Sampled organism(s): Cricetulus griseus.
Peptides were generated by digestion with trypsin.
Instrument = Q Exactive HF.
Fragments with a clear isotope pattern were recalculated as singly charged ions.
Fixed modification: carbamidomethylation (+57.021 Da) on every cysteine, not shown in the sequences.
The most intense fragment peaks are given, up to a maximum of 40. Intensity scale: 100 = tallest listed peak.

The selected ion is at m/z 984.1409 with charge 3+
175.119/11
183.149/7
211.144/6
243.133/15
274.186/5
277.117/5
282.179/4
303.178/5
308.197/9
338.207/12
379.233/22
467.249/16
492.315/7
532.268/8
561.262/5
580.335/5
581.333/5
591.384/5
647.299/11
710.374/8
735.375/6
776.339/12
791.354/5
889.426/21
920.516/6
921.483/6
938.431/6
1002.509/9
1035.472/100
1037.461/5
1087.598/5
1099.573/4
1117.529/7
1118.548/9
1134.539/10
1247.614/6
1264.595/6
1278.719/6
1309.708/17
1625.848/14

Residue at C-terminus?
Arginine, written R.

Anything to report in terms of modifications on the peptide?
Yes, list cyclisation to pyroglutamate on the N-terminus.

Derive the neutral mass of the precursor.
Evaluating 3 × (m/z − 1.00728) gives 2949.401 Da.

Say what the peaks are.
mz,ion
175.12,y1
274.19,y2
532.27,y4
647.30,y5
776.34,y6
889.43,y7
1002.51,y8
1117.53,y9
1264.60,y10
338.21,b3
467.25,b4
580.34,b5

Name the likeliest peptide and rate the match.
[Gln->pyro-Glu]-QILEILNNTGVDYETFDILEDEEVR
Posterior probability: 99%

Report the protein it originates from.
Glutaredoxin-3 (Glrx3, A0A8C2MFP7), residues 268 to 292.